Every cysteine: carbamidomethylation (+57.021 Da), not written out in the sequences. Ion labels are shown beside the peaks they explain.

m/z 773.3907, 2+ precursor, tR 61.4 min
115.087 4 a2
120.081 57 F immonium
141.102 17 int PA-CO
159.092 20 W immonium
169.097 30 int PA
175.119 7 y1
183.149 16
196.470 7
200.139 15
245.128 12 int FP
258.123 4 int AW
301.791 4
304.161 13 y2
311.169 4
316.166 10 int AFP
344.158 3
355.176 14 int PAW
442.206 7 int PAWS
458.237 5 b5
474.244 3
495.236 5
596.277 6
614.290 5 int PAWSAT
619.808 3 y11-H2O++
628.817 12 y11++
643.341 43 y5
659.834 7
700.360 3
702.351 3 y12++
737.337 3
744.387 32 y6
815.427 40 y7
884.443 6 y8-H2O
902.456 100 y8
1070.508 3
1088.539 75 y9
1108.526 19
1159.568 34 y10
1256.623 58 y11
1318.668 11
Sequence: AAFPAWSATPIEER - 0.99
Chemical formula: C71H104N18O21 | Calculated monoisotopic mass: 1544.7623 Da | Share of listed intensity explained: 85% | Cleavages seen: 10 of 13 | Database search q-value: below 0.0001

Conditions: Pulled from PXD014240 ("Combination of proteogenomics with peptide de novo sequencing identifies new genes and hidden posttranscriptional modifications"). Sample source (organism): Sordaria macrospora. Recorded for this sample: strain: R19027 (wild type); genotype: wild type; genome: PRJNA391581; material: mycelium; time: 7 days; medium: BMM liquid medium; method: trypsin digestion, pH 8. Protein cleavage by trypsin.